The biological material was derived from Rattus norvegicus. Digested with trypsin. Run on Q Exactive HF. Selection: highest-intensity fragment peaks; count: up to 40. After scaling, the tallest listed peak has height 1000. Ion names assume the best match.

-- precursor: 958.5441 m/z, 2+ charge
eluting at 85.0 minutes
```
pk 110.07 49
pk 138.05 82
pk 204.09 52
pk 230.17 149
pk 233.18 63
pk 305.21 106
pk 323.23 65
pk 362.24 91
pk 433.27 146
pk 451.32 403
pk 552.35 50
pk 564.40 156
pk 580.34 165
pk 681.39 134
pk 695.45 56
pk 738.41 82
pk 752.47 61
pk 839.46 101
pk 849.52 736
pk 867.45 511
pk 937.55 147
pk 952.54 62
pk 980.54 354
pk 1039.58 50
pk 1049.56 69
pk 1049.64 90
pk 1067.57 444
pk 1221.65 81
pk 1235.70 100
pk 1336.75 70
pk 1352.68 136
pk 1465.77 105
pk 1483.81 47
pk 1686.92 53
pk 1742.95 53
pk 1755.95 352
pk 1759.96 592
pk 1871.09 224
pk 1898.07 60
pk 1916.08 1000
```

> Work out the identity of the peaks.
305.21 cleaved tag; 362.24 b1; 433.27 b2; 451.32 y1; 552.35 a3; 564.40 y2; 580.34 b3; 681.39 b4; 695.45 y3; 738.41 b5; 752.47 y4; 839.46 a6; 849.52 y5; 867.45 b6; 952.54 a7; 980.54 b7; 1039.58 a8; 1049.56 b8-H2O; 1049.64 y7; 1067.57 b8; 1221.65 b10; 1235.70 y9; 1336.75 y10; 1352.68 b11; 1465.77 b12; 1483.81 y11; 1916.08 precursor

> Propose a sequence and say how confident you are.
[+304.2071]-GAFTGEISPGMIK[+304.2071], probability 99%